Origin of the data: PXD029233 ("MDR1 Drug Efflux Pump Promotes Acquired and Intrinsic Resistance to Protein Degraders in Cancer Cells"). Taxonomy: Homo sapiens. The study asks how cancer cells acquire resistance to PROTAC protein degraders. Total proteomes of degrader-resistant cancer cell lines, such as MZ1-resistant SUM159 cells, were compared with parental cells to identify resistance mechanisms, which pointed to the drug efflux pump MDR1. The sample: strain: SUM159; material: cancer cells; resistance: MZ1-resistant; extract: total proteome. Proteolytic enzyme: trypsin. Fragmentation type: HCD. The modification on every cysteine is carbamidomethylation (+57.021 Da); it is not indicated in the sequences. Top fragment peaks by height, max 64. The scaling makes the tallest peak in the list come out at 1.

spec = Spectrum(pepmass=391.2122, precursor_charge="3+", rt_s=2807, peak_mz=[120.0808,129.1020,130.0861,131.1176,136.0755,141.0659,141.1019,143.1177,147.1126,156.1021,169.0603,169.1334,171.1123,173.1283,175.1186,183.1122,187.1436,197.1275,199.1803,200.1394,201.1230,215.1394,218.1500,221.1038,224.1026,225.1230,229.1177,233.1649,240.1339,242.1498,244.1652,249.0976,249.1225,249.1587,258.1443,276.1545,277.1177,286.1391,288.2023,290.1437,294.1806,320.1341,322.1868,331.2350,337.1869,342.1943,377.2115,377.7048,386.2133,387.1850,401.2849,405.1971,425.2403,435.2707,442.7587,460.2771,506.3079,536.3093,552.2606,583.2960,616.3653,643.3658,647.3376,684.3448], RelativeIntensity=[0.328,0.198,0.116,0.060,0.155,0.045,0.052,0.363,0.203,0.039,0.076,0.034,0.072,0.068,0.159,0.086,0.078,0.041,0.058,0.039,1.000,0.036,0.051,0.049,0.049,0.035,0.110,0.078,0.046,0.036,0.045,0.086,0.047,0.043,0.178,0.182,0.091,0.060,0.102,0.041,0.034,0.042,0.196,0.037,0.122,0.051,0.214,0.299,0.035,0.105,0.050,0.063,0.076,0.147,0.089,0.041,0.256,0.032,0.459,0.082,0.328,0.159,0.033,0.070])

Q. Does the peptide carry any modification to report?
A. None to report.

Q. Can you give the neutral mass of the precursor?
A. 1170.615 Da, the result of (m/z minus 1.00728) times 3.

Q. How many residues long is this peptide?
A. 10 residues in total.

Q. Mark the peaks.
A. 120.0808: imm(F); 169.0603: b2-H2O; 175.1186: y1; 288.2023: y2; 322.1868: y5++; 377.7048: y6-NH3++; 386.2133: y6++; 435.2707: y3; 442.7587: y7++; 506.3079: y4; 643.3658: y5

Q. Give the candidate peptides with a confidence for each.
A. EGTLQHAFLR
Estimated probability: 99%